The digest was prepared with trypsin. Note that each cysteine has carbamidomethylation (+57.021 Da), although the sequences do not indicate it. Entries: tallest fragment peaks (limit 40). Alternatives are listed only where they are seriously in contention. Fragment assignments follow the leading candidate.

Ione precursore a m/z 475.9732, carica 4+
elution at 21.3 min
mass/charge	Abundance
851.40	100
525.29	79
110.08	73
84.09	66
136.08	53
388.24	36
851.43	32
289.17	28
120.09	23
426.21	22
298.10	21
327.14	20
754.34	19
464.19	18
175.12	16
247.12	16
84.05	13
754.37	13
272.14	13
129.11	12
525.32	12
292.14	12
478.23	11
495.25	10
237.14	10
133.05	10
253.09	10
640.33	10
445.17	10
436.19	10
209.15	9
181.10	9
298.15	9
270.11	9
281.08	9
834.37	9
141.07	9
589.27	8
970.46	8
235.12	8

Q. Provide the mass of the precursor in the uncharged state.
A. A neutral mass of 1899.864 Da follows from (m/z − 1.00728) × 4.

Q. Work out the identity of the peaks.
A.
mz,ion
175.12,y1
289.17,y2
388.24,y3
525.29,y4
640.33,y5
754.37,y6
851.40,y7
426.21,y7(2+)
478.23,b4
272.14,y2-NH3
834.37,y7-NH3
970.46,y8-H2O
298.15,b3-NH3
589.27,b5-NH3
445.17,internal-FCH
464.19,internal-HPND

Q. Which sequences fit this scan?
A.
1. KGEYQFCHPNDHVNR (prob. 0.99)

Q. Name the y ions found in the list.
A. y1, y2, y3, y4, y5, y6 and y7.

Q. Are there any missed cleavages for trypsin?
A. The peptide has 1, after K1.

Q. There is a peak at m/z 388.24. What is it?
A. For m/z 388.24, the assignment is y3: the last 3 residues (VNR), charge 1+.

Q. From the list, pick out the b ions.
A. b4.